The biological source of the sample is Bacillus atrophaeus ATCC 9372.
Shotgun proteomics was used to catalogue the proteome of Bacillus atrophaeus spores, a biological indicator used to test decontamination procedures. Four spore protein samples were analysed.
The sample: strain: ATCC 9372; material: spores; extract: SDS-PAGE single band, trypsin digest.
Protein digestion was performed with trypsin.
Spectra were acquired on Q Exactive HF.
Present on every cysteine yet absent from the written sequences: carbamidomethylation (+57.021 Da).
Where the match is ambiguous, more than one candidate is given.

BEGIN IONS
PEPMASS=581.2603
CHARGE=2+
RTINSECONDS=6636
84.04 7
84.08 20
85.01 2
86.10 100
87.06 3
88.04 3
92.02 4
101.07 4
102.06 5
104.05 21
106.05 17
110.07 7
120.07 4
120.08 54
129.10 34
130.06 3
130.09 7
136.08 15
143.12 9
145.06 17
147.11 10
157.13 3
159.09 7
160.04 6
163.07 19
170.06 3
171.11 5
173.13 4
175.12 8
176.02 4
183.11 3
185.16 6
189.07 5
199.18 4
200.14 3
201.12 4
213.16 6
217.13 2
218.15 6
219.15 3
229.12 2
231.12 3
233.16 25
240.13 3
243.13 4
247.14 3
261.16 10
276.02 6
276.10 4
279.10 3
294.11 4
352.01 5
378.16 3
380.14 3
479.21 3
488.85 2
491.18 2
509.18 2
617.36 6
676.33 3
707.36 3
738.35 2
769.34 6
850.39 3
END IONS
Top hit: FLETYDVMGS
Confidence: 99%
PTMs: none; Elemental formula: C52H76N10O18S; Calculated monoisotopic mass: 1160.5060 Da; Precursor error: +0.1 ppm; Cleavages seen: 5 of 9; Source protein: Biotin carboxylase (BATR1942_10485, A0ABN3ZAQ7); Protein's organism: Bacillus atrophaeus; Observed mass: 1160.506 Da; Order not shown by the fragments: F1-L2, E3-D6
Fragment assignments:
Imm-E-H2O: 84.04
Imm-L/I: 86.10
y1-H2O: 88.04
Imm-E: 102.06
Imm-M: 104.05
y1: 106.05
Imm-F: 120.08
Imm-Y: 136.08
y2-H2O: 145.06
y2: 163.07
internal MG: 189.07
internal VM: 231.12
a2: 233.16
internal LE: 243.13
b2: 261.16
y3-H2O: 276.10
internal YD: 279.10
y3: 294.11
internal YDV: 378.16
internal TYD: 380.14
internal TYDV: 479.21
b6: 769.34
b7-H2O: 850.39